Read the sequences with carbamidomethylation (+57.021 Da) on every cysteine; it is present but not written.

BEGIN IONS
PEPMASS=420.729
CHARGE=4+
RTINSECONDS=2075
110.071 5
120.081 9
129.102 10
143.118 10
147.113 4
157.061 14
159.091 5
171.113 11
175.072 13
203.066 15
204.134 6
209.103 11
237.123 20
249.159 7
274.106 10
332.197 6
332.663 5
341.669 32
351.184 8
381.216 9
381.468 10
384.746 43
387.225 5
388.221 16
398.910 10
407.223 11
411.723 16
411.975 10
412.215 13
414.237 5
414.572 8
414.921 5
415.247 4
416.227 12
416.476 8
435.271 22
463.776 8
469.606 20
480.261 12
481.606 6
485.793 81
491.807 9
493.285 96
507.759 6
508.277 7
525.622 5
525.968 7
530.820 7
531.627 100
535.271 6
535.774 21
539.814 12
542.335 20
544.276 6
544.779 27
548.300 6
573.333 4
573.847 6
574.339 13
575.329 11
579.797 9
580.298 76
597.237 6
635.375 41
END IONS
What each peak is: 384.746 -> y6++, 435.271 -> y7++, 485.793 -> y8++, 542.335 -> y9++, 635.375 -> y10++, 469.606 -> y11+++, 493.285 -> y12+++, 531.627 -> y13+++, 203.066 -> b2, 274.106 -> b3, 597.237 -> b5, 175.072 -> a2, 416.227 -> p-H2O++++, 416.476 -> p-NH3++++, 209.103 -> internal-AH, 110.071 -> H immonium, 159.091 -> W immonium
Peptide call: SDAHWITTPNRLLR
ID confidence: high, 99%
Mods: none | Chemical formula: C74H118N24O21 | Monoisotopic mass: 1678.8903 Da | Bond coverage: 8 of 13 | Neutral mass: 1678.887 Da | Stretches of unproven order: P9-R14

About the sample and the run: Experimental condition: run type: standard. MS/MS fragmentation: HCD. Material: synthetic peptides.